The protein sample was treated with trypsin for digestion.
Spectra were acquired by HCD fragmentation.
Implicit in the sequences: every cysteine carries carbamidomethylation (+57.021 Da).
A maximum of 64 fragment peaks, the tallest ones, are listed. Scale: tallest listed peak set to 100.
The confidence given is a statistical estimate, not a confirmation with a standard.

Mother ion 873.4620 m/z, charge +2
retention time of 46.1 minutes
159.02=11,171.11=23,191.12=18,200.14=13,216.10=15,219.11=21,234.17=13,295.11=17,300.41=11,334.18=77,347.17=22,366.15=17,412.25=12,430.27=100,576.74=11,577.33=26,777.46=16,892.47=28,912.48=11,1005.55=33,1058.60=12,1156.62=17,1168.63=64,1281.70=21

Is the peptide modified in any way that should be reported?
No reportable modification.

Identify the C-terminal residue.
K, that is, lysine.

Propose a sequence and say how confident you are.
VAYMIYLDSLFPSVK
Match probability: 99%

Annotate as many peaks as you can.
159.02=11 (unassigned),171.11=23 (b2),191.12=18 (unassigned),200.14=13 (unassigned),216.10=15 (unassigned),219.11=21 (unassigned),234.17=13 (unassigned),295.11=17 (int(YM)),300.41=11 (unassigned),334.18=77 (b3),347.17=22 (unassigned),366.15=17 (int(AYM)),412.25=12 (y4-H2O),430.27=100 (y4),576.74=11 (unassigned),577.33=26 (y5),777.46=16 (y7),892.47=28 (y8),912.48=11 (unassigned),1005.55=33 (y9),1058.60=12 (unassigned),1156.62=17 (unassigned),1168.63=64 (y10),1281.70=21 (y11)

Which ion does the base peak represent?
What appears at m/z 430.27 is y4, namely the last 4 residues (PSVK), charge 1+.